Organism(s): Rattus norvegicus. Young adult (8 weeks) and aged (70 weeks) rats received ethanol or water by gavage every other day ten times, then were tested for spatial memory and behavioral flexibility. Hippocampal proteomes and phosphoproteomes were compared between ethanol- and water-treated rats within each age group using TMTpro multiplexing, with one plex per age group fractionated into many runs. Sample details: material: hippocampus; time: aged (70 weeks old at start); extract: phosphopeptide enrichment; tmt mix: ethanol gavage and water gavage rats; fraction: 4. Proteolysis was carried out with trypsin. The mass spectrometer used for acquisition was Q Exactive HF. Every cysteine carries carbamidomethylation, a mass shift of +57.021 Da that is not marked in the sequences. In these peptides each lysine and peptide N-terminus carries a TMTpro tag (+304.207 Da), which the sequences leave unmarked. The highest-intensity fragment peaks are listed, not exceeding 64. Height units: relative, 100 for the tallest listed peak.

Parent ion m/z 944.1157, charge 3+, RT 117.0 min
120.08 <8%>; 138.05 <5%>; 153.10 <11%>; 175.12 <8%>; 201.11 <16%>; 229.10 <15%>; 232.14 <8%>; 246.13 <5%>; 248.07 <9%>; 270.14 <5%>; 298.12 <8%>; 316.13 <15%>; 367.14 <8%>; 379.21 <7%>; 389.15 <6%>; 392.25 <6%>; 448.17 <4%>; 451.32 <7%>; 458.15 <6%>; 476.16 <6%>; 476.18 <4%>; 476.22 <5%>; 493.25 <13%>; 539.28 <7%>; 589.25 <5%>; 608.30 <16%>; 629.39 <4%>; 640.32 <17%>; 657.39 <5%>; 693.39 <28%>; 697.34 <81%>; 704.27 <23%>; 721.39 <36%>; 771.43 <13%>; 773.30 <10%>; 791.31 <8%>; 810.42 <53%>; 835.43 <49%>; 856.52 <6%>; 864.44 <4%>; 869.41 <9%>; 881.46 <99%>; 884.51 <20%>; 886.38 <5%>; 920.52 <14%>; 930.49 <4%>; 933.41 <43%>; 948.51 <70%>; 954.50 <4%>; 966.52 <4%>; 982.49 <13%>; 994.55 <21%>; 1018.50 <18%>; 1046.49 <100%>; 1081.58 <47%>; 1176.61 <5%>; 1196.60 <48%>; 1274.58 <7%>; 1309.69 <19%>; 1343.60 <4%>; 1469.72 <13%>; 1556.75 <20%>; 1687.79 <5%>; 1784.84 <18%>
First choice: SM[Oxidation]S[Phospho]INLPMSCLDSIALGFNFGR
Chance of being right: 0.99
Modified residues: oxidation on M2 and phosphorylation on S3
Explained intensity: 85%
Protein: Microtubule-associated protein 2 (Map2, P15146)
Order taken from the database: S3-N5
Fragment matches: 120.08 [Imm-F]; 175.12 [y1]; 201.11 [internal PM-CO]; 229.10 [internal PM]; 232.14 [y2]; 248.07 [internal SC]; 298.12 [internal PMS-H2O]; 316.13 [internal PMS]; 379.21 [y3]; 389.15 [internal CLD]; 392.25 [b1]; 476.16 [internal PMSC]; 476.18 [internal SCLD]; 476.22 [y4-NH3]; 493.25 [y4]; 539.28 [b2]; 589.25 [internal PMSCL]; 608.30 [b3-H3PO4]; 640.32 [y5]; 697.34 [y6]; 704.27 [internal PMSCLD]; 721.39 [b4-H3PO4]; 810.42 [y7]; 835.43 [b5-H3PO4]; 864.44 [y8-NH3]; 869.41 [b5-CH4SO]; 881.46 [y8]; 933.41 [b5]; 948.51 [b6-H3PO4]; 982.49 [b6-CH4SO]; 994.55 [y9]; 1018.50 [a6]; 1046.49 [b6]; 1081.58 [y10]; 1176.61 [b8-H3PO4]; 1196.60 [y11]; 1274.58 [b8]; 1309.69 [y12]; 1343.60 [b9-H2O]; 1469.72 [y13]; 1556.75 [y14]; 1687.79 [y15]; 1784.84 [y16]